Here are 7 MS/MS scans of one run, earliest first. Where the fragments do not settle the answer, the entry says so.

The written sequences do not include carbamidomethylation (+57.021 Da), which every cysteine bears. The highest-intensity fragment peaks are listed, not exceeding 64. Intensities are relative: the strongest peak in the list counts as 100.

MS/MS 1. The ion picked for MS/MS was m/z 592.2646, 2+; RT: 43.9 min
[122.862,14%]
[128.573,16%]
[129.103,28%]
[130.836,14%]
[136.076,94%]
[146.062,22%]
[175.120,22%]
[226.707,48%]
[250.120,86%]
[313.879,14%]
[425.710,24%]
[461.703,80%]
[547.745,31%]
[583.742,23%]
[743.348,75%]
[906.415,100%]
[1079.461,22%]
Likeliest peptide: NYYGYQGYR (possible)
Labelled peaks: 136.076 immonium Y; 175.120 y1+; 250.120 a2+; 583.742 precursor-NH3++; 743.348 y6+; 906.415 y7+

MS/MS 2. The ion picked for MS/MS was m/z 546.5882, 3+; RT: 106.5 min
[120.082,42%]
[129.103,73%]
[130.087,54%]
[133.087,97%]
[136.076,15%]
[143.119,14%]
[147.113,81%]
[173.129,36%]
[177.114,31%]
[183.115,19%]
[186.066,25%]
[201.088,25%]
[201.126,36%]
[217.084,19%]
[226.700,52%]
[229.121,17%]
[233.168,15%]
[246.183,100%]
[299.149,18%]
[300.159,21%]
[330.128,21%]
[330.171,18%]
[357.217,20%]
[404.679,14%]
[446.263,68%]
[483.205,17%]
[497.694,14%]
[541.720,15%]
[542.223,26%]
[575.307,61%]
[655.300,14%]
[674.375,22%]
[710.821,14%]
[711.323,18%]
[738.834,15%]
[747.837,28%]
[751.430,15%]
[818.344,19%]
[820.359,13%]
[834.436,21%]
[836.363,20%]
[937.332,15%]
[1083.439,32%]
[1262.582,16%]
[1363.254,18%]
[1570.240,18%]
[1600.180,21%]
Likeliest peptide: no peptide assigned

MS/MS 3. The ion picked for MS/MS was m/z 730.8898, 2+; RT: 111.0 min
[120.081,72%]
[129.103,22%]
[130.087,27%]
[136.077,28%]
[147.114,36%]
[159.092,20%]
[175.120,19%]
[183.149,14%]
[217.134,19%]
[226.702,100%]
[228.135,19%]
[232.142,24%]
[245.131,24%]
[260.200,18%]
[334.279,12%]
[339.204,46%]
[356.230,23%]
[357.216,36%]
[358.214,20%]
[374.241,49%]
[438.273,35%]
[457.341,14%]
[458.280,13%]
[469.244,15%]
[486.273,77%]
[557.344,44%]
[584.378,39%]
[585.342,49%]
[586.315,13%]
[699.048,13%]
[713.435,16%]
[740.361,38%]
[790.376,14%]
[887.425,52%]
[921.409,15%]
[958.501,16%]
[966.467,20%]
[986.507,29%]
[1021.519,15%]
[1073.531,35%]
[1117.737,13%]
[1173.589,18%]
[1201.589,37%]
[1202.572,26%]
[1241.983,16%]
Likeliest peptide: SRFWYFVSQLK (probable)
Labelled peaks: 120.081 immonium F; 129.103 y1-H2O+; 130.087 y1-NH3+; 136.077 immonium Y; 147.114 y1+; 159.092 immonium W; 260.200 y2+; 740.361 b5+; 887.425 b6+; 958.501 a7+; 986.507 b7+; 1073.531 b8+; 1173.589 a9+; 1201.589 b9+

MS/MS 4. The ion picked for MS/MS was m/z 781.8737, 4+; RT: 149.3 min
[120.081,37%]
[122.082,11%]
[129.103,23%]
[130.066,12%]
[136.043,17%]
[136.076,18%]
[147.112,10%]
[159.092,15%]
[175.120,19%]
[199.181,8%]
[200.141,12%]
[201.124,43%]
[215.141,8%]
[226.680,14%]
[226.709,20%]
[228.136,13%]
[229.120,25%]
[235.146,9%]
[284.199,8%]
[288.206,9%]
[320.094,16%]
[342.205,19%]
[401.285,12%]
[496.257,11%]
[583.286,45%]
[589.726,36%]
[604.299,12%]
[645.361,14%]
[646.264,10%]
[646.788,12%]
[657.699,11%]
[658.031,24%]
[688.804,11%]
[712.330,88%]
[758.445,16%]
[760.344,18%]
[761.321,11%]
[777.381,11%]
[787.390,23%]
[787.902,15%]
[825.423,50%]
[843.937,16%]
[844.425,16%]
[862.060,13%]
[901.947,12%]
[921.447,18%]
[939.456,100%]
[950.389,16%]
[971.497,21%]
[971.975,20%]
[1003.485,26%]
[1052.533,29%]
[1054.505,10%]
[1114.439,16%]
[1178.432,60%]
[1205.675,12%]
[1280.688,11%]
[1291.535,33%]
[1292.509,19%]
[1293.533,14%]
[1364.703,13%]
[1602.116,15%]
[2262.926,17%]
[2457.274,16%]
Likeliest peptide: unknown

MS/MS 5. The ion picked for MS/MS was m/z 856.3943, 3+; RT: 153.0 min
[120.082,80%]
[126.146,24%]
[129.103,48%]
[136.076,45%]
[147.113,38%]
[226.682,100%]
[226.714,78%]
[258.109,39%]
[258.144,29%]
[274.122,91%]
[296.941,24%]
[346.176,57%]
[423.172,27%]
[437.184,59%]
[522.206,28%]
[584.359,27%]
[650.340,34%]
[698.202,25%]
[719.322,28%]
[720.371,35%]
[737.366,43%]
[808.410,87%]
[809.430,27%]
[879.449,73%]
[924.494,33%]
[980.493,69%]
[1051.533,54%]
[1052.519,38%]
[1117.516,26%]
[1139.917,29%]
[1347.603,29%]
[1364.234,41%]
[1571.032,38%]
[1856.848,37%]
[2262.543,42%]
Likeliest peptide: no confident match

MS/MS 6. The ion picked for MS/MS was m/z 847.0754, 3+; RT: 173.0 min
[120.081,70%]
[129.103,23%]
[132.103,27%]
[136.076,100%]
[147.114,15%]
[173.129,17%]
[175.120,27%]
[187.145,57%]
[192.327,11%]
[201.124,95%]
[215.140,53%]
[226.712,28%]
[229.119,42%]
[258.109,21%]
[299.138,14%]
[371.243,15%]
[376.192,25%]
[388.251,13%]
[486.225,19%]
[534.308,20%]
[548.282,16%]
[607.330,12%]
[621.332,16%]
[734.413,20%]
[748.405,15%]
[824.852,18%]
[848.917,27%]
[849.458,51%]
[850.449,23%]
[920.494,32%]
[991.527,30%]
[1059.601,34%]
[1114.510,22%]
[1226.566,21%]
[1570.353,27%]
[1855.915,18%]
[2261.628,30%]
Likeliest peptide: IGCGSFTGSLLEYYAADISYPVR (probable)
Labelled peaks: 120.081 immonium F; 136.076 immonium Y; 175.120 y1+; 258.109 int. AAD; 371.243 y3+; 534.308 y4+; 621.332 y5+; 734.413 y6+; 849.458 y7+; 920.494 y8+; 991.527 y9+

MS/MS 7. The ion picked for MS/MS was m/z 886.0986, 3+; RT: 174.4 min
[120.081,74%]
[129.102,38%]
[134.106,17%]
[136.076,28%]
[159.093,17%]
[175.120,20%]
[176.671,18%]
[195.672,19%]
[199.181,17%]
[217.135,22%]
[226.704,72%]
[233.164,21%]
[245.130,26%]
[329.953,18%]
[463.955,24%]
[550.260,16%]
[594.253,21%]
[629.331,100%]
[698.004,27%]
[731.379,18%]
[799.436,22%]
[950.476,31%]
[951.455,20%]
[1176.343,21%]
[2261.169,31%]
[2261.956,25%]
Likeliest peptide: none found

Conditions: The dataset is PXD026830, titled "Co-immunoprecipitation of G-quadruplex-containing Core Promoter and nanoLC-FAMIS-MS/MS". Source species: Homo sapiens. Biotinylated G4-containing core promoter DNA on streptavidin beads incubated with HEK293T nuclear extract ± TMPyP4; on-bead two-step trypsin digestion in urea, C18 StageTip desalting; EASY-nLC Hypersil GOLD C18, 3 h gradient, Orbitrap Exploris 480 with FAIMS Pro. Sample details: strain: HEK293T; material: nuclear extract; extract: pull-down with biotinylated G4-containing core promoter DNA; treatment: TMPyP4; dose: 20 µM. Proteins were subjected to digestion with trypsin. Run on Orbitrap Exploris 480, fragmented with HCD.